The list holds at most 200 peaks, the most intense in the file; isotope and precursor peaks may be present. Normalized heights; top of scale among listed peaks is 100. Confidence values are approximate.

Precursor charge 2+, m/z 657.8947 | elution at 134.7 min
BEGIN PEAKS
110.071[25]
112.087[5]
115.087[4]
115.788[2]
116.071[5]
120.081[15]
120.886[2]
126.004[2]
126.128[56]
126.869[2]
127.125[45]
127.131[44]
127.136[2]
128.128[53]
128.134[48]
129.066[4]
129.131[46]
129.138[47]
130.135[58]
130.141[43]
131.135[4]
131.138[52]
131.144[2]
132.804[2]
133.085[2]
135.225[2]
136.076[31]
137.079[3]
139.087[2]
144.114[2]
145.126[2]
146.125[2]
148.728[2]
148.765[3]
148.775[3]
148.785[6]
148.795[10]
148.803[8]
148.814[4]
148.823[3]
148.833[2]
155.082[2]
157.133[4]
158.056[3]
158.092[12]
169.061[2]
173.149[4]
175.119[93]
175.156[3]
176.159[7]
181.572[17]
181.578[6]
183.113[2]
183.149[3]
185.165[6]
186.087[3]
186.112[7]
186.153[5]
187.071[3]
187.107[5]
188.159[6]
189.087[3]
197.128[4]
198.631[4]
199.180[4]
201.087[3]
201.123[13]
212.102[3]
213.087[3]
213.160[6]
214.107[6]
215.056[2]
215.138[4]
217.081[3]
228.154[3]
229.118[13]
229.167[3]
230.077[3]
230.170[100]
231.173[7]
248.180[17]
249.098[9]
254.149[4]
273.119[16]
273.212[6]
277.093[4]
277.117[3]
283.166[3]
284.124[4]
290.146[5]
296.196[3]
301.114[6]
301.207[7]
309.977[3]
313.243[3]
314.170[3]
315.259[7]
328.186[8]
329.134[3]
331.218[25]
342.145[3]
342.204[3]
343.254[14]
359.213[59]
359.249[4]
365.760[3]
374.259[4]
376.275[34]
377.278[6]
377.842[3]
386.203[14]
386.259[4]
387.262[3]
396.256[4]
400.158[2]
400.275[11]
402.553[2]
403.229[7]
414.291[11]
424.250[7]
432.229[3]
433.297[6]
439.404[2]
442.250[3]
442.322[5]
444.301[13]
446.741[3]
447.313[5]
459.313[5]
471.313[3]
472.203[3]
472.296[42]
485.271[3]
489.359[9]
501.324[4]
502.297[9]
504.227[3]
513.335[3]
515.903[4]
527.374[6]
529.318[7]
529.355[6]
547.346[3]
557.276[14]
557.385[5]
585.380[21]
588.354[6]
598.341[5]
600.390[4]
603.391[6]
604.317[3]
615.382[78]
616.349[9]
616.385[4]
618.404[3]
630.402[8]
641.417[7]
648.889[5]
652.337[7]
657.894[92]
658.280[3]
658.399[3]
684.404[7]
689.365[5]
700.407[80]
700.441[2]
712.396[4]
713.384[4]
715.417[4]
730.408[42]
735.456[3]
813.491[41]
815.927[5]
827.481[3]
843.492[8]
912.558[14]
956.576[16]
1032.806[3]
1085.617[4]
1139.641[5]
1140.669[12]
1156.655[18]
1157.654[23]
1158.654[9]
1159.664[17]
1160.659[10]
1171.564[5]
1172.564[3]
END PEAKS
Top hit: [TMT6plex]-EIIDLVLDR
Match confidence: 0.99
Theoretical neutral mass: 1313.7758 Da
Intensity explained: 64%
Bond coverage: 8 of 8
Precursor neutral mass: 1313.775 Da
Stretches of unproven order: none
Fragment annotation: imm. R-NH3 at 112.087, reporter ion at 126.128, reporter ion at 127.125, reporter ion at 127.131, reporter ion at 127.136, reporter ion at 128.128, reporter ion at 128.134, reporter ion at 129.131, reporter ion at 129.138, reporter ion at 130.135, reporter ion at 130.141, reporter ion at 131.135, reporter ion at 131.138, reporter ion at 131.144, y1-NH3 at 158.092, y1 at 175.119, int(LV-CO) at 185.165, int(ID-CO) at 201.123, int(LV) at 213.160, int(ID) at 229.118, intact tag at 230.170, intact tag+i at 231.173, y2-NH3 at 273.119, y2 at 290.146, int(DLV) at 328.186, a1 at 331.218, int(IID) at 342.204, b1 at 359.213, y3-NH3 at 386.203, y3 at 403.229, a2 at 444.301, b2 at 472.296, y4-NH3 at 485.271, y4 at 502.297, a3 at 557.385, b3 at 585.380, y5 at 615.382, y5+i at 616.385, parent-H2O²⁺ at 648.889, parent²⁺ at 657.894, parent²⁺+i at 658.399, b4 at 700.407, y6-H2O at 712.396, y6-NH3 at 713.384, y6 at 730.408, b5 at 813.491, y7 at 843.492, b6 at 912.558, y8 at 956.576, b8 at 1140.669

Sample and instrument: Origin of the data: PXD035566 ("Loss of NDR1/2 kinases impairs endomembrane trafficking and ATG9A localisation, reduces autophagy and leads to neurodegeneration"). Taxon: Mus musculus. Experimental condition: strain: C57BL/6J background; material: hippocampus; time: postnatal day 20; extract: total proteome (phospho-enrichment flow-through), high-pH reversed-phase fraction; tmt mix: 5 control and 5 Ndr1/2 double knockout hippocampi; fraction: high-pH fraction 4. Digestion enzyme: trypsin. Instrument: Orbitrap Eclipse (fragmentation by HCD).